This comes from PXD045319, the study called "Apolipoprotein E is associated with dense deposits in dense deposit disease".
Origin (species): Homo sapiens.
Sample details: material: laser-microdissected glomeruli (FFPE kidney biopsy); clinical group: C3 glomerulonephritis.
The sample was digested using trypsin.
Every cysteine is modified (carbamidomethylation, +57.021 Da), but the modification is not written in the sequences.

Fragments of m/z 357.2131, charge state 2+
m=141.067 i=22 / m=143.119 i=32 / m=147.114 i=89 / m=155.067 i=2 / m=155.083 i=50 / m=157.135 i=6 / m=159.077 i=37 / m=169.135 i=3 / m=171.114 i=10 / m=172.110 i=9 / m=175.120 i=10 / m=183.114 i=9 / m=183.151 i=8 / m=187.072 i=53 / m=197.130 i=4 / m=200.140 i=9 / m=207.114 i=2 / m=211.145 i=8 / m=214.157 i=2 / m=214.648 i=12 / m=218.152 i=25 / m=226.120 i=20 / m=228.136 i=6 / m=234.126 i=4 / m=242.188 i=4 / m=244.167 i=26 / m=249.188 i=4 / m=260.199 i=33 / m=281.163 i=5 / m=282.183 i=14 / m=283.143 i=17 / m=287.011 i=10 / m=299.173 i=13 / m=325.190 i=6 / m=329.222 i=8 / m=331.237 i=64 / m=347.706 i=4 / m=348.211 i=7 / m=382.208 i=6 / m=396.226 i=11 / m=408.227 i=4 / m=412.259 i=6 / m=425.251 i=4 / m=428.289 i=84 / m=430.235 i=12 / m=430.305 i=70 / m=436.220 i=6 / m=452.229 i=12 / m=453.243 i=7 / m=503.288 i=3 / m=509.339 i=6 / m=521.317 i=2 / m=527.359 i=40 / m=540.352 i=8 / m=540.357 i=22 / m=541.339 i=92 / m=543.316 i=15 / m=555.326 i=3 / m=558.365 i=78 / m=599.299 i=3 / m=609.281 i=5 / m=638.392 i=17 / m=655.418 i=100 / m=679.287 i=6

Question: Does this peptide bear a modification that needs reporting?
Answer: No, none to report.

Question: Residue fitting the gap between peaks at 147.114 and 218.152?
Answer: The gap amounts to 71.038; the matching residue is alanine (A) at residue mass 71.037.

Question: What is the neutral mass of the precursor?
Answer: From (m/z − 1.00728) × 2 we get 712.412 Da.

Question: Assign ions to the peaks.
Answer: y1 +K 147.114, y2 +A 218.152, y3 +L 331.237, y4 +P 428.289, y4^2 214.648, y5 +V 527.359, b2 +GE 187.072, y2-H2O 200.140, y6-H2O 638.392, a2 159.077, precursor-H2O^2 348.211, internal PLA 282.183

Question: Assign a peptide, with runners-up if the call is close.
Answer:
1. GEVPLAK (probable, 95%)
Further peaks fit a co-eluting peptide: GPQVALK (2+), giving b2 155.083, y2 260.199, b3 283.143, y4 430.305, y5 558.365, y6 655.418